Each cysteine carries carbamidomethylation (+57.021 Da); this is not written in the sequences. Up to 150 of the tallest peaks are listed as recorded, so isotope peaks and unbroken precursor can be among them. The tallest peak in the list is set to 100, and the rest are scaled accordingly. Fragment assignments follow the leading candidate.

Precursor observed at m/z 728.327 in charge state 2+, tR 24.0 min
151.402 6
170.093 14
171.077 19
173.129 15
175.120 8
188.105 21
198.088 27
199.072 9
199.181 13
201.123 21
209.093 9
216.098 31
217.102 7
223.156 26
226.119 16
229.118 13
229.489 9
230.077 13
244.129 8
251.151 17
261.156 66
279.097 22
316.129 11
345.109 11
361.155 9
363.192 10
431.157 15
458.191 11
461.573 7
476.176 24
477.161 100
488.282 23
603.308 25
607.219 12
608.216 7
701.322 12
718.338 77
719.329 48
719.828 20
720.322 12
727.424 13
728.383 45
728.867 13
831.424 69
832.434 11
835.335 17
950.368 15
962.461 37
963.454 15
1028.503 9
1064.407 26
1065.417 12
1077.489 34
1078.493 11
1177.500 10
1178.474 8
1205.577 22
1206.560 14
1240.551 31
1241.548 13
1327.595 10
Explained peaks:
188.105 → a(2)
198.088 → b(2)-H2O
199.072 → b(2)-NH3
201.123 → int. ID-CO
216.098 → b(2)
217.102 → b(2) M+1
229.118 → int. ID
230.077 → int. DN
244.129 → y(2)-NH3
261.156 → y(2)
279.097 → int. YD
458.191 → int. IDDN
476.176 → b(4)-H2O
477.161 → b(4)-NH3
488.282 → y(4)
603.308 → y(5)
607.219 → b(5)-H2O
718.338 → y(6)
831.424 → y(7)
832.434 → y(7) M+1
835.335 → b(7)-H2O
962.461 → y(8)
1064.407 → b(9)-H2O
1065.417 → b(9)-H2O M+1
1077.489 → y(9)
1078.493 → y(9) M+1
1178.474 → b(10)-NH3
1240.551 → y(10)
1241.548 → y(10) M+1
1327.595 → y(11)
What it could be:
1. QSYDMIDDNINK: 0.99
Mods: none
Elemental formula: C60H94N16O24S
Calculated monoisotopic mass: 1454.6348 Da
Share of listed intensity explained: 63%
Neutral mass: 1454.639 Da

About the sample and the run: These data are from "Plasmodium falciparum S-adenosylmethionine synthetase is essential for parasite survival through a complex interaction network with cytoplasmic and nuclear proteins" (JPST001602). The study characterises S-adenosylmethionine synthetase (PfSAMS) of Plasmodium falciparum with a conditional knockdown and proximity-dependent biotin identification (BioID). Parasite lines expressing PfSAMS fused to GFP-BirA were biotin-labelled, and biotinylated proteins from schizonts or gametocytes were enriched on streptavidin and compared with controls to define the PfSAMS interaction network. Conditions of this sample: organism: Plasmodium falciparum; strain: NF54; extract: streptavidin pull-down of biotinylated proteins; method: nanoLC-MS/MS Orbitrap Exploris 480 DDA positive mode. Proteolytic enzyme: trypsin. Tandem mass spectra were obtained by HCD.